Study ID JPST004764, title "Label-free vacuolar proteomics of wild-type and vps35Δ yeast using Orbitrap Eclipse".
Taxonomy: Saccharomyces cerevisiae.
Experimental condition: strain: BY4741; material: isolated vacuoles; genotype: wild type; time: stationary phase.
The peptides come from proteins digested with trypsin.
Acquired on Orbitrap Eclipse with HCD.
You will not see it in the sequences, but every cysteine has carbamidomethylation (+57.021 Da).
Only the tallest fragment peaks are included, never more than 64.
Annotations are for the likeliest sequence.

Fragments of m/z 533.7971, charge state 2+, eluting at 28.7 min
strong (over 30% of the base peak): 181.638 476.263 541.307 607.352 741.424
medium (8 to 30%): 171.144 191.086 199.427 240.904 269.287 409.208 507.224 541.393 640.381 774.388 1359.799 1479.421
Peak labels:
* 409.208 = b4-H2O
* 541.307 = y5
* 640.381 = y6
* 741.424 = y7
Putative peptide: DPITVPAPTR
How sure: high
Matched intensity: 36%
Cleavages seen: 3 of 9
Protein's organism: Saccharomyces cerevisiae
Neutral mass: 1065.580 Da
Cleavage: one end was not made by the enzyme
Residues whose order the peaks leave open: D1-I3, P6-R10